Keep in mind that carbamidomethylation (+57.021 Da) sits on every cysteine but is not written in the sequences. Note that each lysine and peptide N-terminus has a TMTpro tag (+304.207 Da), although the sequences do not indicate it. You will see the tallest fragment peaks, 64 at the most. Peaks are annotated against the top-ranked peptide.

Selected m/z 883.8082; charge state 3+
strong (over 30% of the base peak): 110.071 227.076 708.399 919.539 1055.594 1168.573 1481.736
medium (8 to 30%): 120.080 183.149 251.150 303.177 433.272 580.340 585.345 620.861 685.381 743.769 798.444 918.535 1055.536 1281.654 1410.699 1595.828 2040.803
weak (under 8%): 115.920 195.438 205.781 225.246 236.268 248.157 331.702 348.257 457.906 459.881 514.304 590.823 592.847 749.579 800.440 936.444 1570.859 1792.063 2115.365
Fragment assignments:
m/z 303.18: y2+
m/z 1168.57: y9+
m/z 1281.65: y10+
m/z 1410.70: y11+
m/z 1481.74: y12+
m/z 433.27: b2+
m/z 580.34: b3+
m/z 708.40: b4+
m/z 918.54: b6+
m/z 1055.59: b7+
m/z 798.44: b12++
m/z 348.26: a1+
m/z 251.15: internal-IH
m/z 110.07: imm H
m/z 120.08: imm F
Match: AGFQPIHLAEINFQALYEQR, probability 0.99
Mods: only the fixed ones
Mass error: -0.3 ppm
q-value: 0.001
Residues whose order the peaks leave open: A1-G2, P5-I6, F13-E18, Q19-R20

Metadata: The proteins had been digested by trypsin. Mass spectrometer: Orbitrap Exploris 480. Fragments with a clear isotope pattern were recalculated as singly charged ions.